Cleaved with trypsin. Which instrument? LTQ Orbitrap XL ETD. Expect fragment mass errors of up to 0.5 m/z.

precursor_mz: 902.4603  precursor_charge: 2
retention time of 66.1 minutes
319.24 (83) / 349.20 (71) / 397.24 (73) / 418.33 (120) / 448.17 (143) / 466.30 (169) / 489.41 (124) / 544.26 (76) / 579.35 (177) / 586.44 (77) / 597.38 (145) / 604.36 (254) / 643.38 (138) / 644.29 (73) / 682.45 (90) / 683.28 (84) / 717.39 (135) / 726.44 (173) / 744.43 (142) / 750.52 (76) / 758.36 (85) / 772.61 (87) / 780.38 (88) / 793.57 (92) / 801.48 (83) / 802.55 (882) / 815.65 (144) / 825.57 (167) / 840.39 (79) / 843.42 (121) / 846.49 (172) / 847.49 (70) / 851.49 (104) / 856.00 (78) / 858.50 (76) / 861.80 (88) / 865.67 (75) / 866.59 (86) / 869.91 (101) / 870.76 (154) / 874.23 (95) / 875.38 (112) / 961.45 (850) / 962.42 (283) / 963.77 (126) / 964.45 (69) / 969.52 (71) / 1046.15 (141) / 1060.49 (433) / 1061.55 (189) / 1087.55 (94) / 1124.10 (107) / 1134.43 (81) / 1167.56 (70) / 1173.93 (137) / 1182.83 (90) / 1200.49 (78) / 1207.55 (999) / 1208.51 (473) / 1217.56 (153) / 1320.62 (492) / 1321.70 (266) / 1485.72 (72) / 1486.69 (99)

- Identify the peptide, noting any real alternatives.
  EAPSVIFVDEIDAVGSR
Probability: 99%

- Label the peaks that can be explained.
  [(1207.55, "y11"), (802.55, "y15(2+)"), (961.45, "y9"), (1320.62, "y12"), (1208.51, "y11 13C"), (1060.49, "y10"), (962.42, "y9 13C"), (1321.70, "y12 13C"), (604.36, "y6"), (1061.55, "y10 13C"), (579.35, "b6-H2O"), (726.44, "b7-H2O"), (846.49, "y8"), (466.30, "b5-H2O"), (597.38, "b6"), (744.43, "b7"), (717.39, "y7"), (489.41, "y5"), (843.42, "b8"), (418.33, "y4"), (1087.55, "b10"), (793.57, "y15-H2O(2+)"), (319.24, "y3"), (1200.49, "b11"), (586.44, "y6-H2O"), (1485.72, "b14"), (847.49, "y8 13C")]

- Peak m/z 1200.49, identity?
  The identity of the m/z 1200.49 peak is b11: the first 11 residues (EAPSVIFVDEI), charge 1+.

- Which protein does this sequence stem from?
  AAA+ ATPase domain-containing protein (TCDM_09872, V5B4C8), residues 197 to 213.

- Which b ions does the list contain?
  b6, b7, b8, b10, b11 and b14.